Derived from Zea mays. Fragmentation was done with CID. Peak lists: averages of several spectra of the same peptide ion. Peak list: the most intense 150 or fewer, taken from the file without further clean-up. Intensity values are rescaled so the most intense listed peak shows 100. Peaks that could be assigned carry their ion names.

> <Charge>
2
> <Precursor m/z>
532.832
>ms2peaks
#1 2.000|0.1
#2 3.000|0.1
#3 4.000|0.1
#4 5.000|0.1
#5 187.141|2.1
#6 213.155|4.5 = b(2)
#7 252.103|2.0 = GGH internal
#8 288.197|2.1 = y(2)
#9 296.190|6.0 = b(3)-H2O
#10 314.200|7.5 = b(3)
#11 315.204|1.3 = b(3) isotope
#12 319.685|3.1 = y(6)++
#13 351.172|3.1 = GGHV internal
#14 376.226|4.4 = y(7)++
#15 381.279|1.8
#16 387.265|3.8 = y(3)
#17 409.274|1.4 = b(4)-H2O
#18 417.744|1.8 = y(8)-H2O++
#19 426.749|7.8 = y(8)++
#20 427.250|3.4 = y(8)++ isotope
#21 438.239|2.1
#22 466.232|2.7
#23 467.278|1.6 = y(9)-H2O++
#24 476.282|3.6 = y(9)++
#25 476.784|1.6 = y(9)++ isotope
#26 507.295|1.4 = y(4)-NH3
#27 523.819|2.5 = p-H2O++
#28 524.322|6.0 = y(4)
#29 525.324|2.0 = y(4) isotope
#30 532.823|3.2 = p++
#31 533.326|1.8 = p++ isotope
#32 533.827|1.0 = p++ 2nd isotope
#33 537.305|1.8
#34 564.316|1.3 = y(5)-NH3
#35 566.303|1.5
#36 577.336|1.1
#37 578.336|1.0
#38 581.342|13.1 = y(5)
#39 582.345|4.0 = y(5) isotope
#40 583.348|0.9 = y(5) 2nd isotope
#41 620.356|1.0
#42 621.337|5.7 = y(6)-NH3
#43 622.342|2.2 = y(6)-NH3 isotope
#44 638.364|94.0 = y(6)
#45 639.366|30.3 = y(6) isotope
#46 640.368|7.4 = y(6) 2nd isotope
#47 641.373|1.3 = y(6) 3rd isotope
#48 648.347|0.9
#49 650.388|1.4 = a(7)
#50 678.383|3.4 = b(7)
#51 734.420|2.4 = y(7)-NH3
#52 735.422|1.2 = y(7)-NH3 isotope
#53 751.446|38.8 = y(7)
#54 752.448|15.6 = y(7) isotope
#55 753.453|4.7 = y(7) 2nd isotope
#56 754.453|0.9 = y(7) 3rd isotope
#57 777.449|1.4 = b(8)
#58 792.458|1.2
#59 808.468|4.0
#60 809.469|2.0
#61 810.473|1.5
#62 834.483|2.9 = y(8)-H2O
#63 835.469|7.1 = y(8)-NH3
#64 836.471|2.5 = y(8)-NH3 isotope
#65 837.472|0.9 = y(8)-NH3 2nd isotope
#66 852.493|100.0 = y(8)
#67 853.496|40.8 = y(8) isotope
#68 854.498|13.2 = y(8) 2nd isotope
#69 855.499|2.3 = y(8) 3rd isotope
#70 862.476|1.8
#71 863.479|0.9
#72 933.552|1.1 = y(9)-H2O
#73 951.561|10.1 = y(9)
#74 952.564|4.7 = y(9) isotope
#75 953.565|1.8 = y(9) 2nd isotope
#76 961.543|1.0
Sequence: LVTIGGHVLR (0.99)
Modified residues: none | Chemical formula: C48H85N15O12 | Explained intensity: 95%